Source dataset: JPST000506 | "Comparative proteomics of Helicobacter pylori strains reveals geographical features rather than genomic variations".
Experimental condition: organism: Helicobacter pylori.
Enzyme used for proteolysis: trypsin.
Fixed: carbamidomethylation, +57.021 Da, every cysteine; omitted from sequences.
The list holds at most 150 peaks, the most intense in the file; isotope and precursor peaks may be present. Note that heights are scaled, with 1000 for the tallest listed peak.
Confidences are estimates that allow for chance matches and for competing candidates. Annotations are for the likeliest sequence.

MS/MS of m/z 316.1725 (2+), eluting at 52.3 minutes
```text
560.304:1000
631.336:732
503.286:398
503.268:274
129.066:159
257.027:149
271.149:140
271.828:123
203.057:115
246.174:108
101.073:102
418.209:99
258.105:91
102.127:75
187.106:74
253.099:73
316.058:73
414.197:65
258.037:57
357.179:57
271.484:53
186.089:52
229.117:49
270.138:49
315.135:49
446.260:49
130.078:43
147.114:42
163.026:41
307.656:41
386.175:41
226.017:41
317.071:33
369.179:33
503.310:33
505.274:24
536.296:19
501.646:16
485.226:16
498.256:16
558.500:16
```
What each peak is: 147.11 y1 +K, 446.26 y4 +AEV, 503.29 y5 +G, 560.30 y6 +G, 129.07 b2 +AG, 186.09 b3 +G, 386.18 b5 +AE, 101.07 a2, 307.66 parent-NH3++, 357.18 GAEV internal
Best candidate: AGGAEVK
ID confidence: 80%
Other possibilities: n/a
Precursor neutral mass: 630.330 Da